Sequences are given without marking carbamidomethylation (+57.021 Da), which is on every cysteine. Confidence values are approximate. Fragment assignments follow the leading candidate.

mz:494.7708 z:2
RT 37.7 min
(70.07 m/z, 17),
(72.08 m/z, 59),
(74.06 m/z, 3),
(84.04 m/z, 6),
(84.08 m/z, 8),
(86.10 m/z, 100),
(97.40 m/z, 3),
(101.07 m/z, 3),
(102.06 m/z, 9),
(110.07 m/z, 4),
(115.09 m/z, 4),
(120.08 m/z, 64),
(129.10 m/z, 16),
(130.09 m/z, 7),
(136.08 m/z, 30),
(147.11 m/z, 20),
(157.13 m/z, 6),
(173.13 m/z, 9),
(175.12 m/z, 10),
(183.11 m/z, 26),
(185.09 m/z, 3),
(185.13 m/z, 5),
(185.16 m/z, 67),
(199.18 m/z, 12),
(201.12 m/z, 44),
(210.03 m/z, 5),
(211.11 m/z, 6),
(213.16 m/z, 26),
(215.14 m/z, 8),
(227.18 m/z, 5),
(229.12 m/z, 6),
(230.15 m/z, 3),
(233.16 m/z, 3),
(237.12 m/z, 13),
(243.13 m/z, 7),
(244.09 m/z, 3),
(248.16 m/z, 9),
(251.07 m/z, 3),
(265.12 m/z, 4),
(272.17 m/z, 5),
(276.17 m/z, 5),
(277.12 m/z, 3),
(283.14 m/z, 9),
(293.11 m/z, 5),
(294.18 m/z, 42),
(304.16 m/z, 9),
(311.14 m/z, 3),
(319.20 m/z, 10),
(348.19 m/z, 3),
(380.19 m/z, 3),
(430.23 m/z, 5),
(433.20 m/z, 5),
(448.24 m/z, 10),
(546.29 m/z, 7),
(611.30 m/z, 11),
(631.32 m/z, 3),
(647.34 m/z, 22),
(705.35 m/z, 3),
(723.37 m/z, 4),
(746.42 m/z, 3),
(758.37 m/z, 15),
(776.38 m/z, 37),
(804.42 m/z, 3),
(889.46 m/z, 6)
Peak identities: 175.12: y(1) +R, 304.16: y(2) +E, 433.20: y(3) +E, 546.29: y(4) +L, 647.34: y(5) +T, 776.38: y(6) +E, 889.46: y(7) +L, 213.16: b(2) +VL, 758.37: y(6)-H2O, 185.16: a(2), 215.14: int TL, 243.13: int LE, 72.08: imm V, 74.06: imm T, 84.04: imm E-H2O, 86.10: imm L/I, 102.06: imm E
Top hit: VLETLEER (confidence 95%); else VIETQAEAK (confidence 5%)
Mods: none
Chemical formula: C42H73N11O16
Share of listed intensity explained: 46%
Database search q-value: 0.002
Source protein: phenylalanine--tRNA ligase (PLOB_00012178, A0ABN8QZA1)
Observed mass: 987.527 Da
Termini: one end was not made by the enzyme
Residues whose order the peaks leave open: none

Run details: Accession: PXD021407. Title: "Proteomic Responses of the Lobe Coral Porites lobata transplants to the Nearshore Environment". Sample source (organism): Porites lobata. The sample: material: coral fragment; extract: host S9 post-mitochondrial protein fraction, tryptic digest. Cleavage enzyme: trypsin. Fragmentation: HCD; instrument: Q Exactive.